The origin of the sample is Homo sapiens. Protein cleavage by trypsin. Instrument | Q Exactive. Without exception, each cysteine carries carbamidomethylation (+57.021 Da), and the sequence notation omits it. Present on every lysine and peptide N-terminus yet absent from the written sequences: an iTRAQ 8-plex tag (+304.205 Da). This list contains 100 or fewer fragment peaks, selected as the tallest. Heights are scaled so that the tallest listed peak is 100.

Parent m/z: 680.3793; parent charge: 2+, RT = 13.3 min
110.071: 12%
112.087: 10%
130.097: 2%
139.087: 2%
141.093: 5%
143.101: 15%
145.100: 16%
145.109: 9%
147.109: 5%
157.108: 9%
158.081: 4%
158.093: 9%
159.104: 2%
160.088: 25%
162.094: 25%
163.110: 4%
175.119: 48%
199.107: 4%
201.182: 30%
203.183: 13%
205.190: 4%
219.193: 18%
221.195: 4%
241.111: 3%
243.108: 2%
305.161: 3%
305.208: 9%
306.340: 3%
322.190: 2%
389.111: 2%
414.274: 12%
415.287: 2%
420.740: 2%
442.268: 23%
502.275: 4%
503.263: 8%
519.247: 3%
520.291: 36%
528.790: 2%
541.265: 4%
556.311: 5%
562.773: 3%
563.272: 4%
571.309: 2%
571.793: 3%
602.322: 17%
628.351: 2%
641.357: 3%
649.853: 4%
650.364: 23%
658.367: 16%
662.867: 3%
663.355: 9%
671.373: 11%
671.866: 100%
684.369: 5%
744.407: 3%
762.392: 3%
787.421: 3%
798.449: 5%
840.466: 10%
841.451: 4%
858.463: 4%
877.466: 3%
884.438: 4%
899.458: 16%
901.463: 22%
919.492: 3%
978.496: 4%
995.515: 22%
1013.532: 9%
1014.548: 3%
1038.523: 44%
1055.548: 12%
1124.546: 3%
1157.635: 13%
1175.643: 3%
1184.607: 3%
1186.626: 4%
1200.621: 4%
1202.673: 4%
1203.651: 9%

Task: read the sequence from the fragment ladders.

Precursor record: m/z 680.3793 | charge 2+ | neutral mass 1358.744 Da.

y ions read from the C-terminal end; the starting point is water plus a proton (19.018):
y1 175.119: +156.101 = R
y2 322.190: +147.071 = F
y4 520.291: +198.101 = a mass that would fit P + T
What is left from the last y ion to MH+: 839.46 = residues not identified by this step

With a proton (1.007) as the starting point, the b ladder from the N-terminus reads:
b1 442.268: +441.261 = H with the terminal +304.21
b2 556.311: +114.043 = N
b3 684.369: +128.058 = Q
b4 840.466: +156.097 = R

So far the sequence reads HNQR<gap 198.101>FR, with masses in place of the unread parts.

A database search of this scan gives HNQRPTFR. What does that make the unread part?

198.101: PT, 198.100 by calculation
Calculated mass 1358.747 Da; observed 1358.744 Da.

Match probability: 0.98
Explained peaks: 110.071 is H immonium | 112.087 is R-NH3 immonium | 157.108 is y1-H2O | 158.093 is y1-NH3 | 175.119 is y1 | 199.107 is int. PT | 243.108 is int. NQ | 305.161 is y2-NH3 | 322.190 is y2 | 414.274 is a1 | 420.740 is b4^2+ | 442.268 is b1 | 502.275 is y4-H2O | 503.263 is y4-NH3 | 520.291 is y4 | 556.311 is b2 | 658.367 is y5-H2O | 671.373 is precursor-H2O^2+ | 671.866 is precursor-NH3^2+ | 684.369 is b3 | 787.421 is y6-NH3 | 840.466 is b4 | 901.463 is y7-NH3